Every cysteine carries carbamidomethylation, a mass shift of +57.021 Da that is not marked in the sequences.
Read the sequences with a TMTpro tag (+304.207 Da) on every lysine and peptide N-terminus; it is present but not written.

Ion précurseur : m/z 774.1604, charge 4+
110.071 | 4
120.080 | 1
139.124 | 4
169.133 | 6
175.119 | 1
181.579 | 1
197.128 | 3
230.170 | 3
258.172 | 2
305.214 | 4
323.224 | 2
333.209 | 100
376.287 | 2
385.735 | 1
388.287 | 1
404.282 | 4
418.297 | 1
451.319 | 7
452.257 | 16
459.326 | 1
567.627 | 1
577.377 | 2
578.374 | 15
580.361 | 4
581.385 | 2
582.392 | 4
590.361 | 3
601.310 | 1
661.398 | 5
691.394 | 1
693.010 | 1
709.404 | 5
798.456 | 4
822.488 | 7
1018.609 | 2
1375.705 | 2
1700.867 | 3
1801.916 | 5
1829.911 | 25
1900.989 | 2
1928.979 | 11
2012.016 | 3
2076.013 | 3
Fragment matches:
451.319: y1 +K
580.361: y2 +E
709.404: y3 +E
822.488: y4 +L
1018.609: y6 +PV
404.282: b1 +V
590.361: b2 +W
661.398: b3 +A
798.456: b4 +H
1375.705: b8
1700.867: b11 +PVE
567.627: b11³⁺
1829.911: b12 +E
1928.979: b13 +V
2076.013: b14 +M(+15.99)
691.394: y3-H2O
2012.016: b14-CH4SO
376.287: a1
1801.916: a12
1900.989: a13
110.071: imm H
305.214: whole tag
Rank 1: VWAHYEERPVEEVM(+15.99)PVLEEK
Certainty: high, 99%
Close rivals: none
PTMs: oxidation on M14
Molecular formula: C128[13C]14H219N29[15N]4O41S
Theoretical neutral mass: 3092.6138 Da
Mass error: -0.4 ppm
Explained intensity: 39%
Source protein: Staphylococcal nuclease domain-containing protein 1 (Snd1, Q78PY7)
Residues: 657-676
Species: Mus musculus
Neutral mass: 3092.612 Da

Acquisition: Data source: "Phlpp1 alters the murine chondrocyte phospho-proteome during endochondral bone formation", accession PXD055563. Sample: Mus musculus. Sample conditions: material: chondrocytes; extract: total protein (unenriched); fraction: 10. The protein sample was treated with trypsin for digestion. Data acquired on Orbitrap Fusion Lumos.